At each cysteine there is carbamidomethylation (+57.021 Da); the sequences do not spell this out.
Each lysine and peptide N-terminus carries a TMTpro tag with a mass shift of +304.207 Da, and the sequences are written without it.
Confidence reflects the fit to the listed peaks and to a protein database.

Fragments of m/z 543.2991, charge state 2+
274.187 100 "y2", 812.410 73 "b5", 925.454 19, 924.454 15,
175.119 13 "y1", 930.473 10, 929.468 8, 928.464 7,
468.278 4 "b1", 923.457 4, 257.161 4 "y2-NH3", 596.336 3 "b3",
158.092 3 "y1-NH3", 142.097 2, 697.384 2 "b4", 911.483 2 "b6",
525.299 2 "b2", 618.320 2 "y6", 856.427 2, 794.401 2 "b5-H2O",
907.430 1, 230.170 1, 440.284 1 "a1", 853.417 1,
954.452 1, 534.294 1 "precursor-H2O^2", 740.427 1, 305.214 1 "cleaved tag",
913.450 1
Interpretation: YGATDVR, 99%
PTMs: only the fixed ones
Elemental formula: C41[13C]7H77N11[15N]2O15
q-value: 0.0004
Order not fixed by the main ion series: none

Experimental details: This sample is of Mus musculus origin. Sample details: extract: streptavidin-enriched biotinylated proteins; fraction: fraction 2. The proteins had been digested by trypsin. MS2 fragmentation method: HCD.